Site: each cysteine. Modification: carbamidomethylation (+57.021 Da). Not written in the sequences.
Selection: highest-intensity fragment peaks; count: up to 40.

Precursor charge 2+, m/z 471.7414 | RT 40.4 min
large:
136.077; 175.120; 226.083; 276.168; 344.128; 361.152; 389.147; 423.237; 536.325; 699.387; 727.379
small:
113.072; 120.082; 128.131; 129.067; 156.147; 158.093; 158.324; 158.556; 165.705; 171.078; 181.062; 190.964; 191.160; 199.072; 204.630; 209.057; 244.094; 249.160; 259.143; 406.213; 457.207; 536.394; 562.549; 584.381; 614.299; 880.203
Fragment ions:
* 120.08 = imm. F
* 136.08 = imm. Y
* 158.09 = y1-NH3
* 175.12 = y1
* 226.08 = b2-H2O
* 244.09 = b2
* 259.14 = y2-NH3
* 276.17 = y2
* 389.15 = b3-H2O
* 406.21 = y3-NH3
* 423.24 = y3
* 536.33 = y4
* 699.39 = y5
First choice: ENYLFTR
Est. probability: 0.99
Alternatives: none found
Mods: none; Backbone bonds with an ion: 5 of 6; From protein: Putative Polycomb group protein ASXL2 (ASXL2, Q76L83); Location: 1246-1252; Taxon: Homo sapiens; Precursor neutral mass: 941.468 Da

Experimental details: The specimen is from Homo sapiens. Peptides were generated by digestion with trypsin. Fragment ions were generated by HCD.